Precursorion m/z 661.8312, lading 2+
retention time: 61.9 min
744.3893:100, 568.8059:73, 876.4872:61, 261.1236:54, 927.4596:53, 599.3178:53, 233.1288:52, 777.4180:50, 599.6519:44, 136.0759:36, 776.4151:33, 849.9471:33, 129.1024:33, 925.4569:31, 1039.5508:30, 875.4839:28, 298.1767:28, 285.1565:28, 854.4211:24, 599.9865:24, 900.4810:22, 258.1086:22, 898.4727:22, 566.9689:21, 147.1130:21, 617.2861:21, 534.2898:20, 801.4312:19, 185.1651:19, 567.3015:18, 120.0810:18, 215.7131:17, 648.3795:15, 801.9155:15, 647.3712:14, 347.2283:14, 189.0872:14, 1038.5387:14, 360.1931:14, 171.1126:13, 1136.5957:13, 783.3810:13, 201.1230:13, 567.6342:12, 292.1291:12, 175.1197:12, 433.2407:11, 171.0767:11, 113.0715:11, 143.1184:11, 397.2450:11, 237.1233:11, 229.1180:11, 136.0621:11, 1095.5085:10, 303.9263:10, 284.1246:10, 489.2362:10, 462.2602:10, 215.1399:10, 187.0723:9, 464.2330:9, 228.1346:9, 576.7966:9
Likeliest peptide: STSFGVPNAN[Deamidated]SIK [90%]; STSFGVPN[Deamidated]ANSIK [5%]
Localization is not certain.
Modifications: deamidation on N10
Molecular formula: C57H91N15O21
Calculated mass: 1321.6514 Da
Matched intensity: 18%
Bonds covered: 6 of 12
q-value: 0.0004
Observed mass: 1321.648 Da
Residues whose order the peaks leave open: S1-T2, S3-F4, G5-V6, P7-A9, S11-I12
What each peak is (first sequence):
744.3893:100 = y7, 568.8059:73 = unassigned, 876.4872:61 = unassigned, 261.1236:54 = unassigned, 927.4596:53 = unassigned, 599.3178:53 = unassigned, 233.1288:52 = unassigned, 777.4180:50 = unassigned, 599.6519:44 = unassigned, 136.0759:36 = unassigned, 776.4151:33 = unassigned, 849.9471:33 = unassigned, 129.1024:33 = y1-H2O, 925.4569:31 = unassigned, 1039.5508:30 = unassigned, 875.4839:28 = unassigned, 298.1767:28 = unassigned, 285.1565:28 = unassigned, 854.4211:24 = unassigned, 599.9865:24 = unassigned, 900.4810:22 = y9, 258.1086:22 = b3-H2O, 898.4727:22 = unassigned, 566.9689:21 = unassigned, 147.1130:21 = y1, 617.2861:21 = unassigned, 534.2898:20 = unassigned, 801.4312:19 = unassigned, 185.1651:19 = unassigned, 567.3015:18 = unassigned, 120.0810:18 = immonium F, 215.7131:17 = unassigned, 648.3795:15 = unassigned, 801.9155:15 = unassigned, 647.3712:14 = unassigned, 347.2283:14 = y3, 189.0872:14 = b2, 1038.5387:14 = unassigned, 360.1931:14 = unassigned, 171.1126:13 = unassigned, 1136.5957:13 = unassigned, 783.3810:13 = unassigned, 201.1230:13 = unassigned, 567.6342:12 = unassigned, 292.1291:12 = unassigned, 175.1197:12 = unassigned, 433.2407:11 = unassigned, 171.0767:11 = b2-H2O, 113.0715:11 = unassigned, 143.1184:11 = unassigned, 397.2450:11 = unassigned, 237.1233:11 = unassigned, 229.1180:11 = unassigned, 136.0621:11 = unassigned, 1095.5085:10 = unassigned, 303.9263:10 = unassigned, 284.1246:10 = unassigned, 489.2362:10 = unassigned, 462.2602:10 = y4, 215.1399:10 = unassigned, 187.0723:9 = unassigned, 464.2330:9 = unassigned, 228.1346:9 = unassigned, 576.7966:9 = unassigned

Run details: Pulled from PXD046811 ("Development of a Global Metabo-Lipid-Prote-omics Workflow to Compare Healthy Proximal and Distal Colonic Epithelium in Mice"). In terms of species, the sample is from Mus musculus. The digesting enzyme was trypsin. Spectra from Q Exactive HF-X, fragmentation method HCD.